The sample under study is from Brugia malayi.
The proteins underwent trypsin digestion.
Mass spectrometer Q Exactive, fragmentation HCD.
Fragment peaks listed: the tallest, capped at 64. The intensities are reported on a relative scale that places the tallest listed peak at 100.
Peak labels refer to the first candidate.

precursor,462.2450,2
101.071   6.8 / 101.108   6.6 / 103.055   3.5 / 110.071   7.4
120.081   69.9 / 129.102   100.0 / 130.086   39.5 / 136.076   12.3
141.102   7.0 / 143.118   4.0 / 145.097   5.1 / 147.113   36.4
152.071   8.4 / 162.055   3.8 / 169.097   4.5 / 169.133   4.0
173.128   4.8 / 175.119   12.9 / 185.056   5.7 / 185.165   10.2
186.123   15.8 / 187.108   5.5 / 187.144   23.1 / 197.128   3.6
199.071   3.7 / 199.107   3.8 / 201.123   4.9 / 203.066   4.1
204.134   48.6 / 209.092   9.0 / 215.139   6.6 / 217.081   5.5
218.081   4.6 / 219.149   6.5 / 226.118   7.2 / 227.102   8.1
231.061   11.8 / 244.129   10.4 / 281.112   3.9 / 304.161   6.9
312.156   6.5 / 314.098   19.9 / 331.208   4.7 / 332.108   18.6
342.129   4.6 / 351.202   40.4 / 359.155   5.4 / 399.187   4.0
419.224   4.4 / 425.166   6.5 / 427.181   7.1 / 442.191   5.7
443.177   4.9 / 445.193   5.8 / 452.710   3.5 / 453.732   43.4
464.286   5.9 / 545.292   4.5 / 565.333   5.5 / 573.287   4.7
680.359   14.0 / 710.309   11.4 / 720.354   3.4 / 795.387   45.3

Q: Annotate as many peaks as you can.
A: 147.11 y(1)+ +K | 204.13 y(2)+ +G | 351.20 y(3)+ +F | 464.29 y(4)+ +I | 565.33 y(5)+ +T | 680.36 y(6)+ +D | 795.39 y(7)+ +D | 244.13 b(2)+ +KD | 359.16 b(3)+ +D | 573.29 b(5)+ +TI | 720.35 b(6)+ +F | 129.10 y(1)-H2O+ | 130.09 y(1)-NH3+ | 186.12 y(2)-H2O+ | 187.11 y(2)-NH3+ | 226.12 b(2)-H2O+ | 227.10 b(2)-NH3+ | 342.13 b(3)-NH3+ | 442.19 b(4)-H2O+ | 443.18 b(4)-NH3+ | 101.11 a(1)+ | 545.29 a(5)+ | 453.73 parent-NH3++ | 187.14 internal TI-CO | 197.13 internal TI-H2O | 199.07 internal DT-H2O | 203.07 internal DD-CO | 215.14 internal TI | 217.08 internal DT | 231.06 internal DD | 314.10 internal DDT-H2O | 332.11 internal DDT | 445.19 internal DDTI | 120.08 Imm-F

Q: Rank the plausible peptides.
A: KDDTIFGK
Match confidence: 99%
Other possibilities: none in contention

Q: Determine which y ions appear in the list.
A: y1, y2, y3, y4, y5, y6 and y7.

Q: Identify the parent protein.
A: BMA-HINT-1, isoform b (bma-hint-1, A0A0K0J016), residues 51 to 58.

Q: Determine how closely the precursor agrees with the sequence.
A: Error -0.6 ppm vs. calculated m/z 462.2453.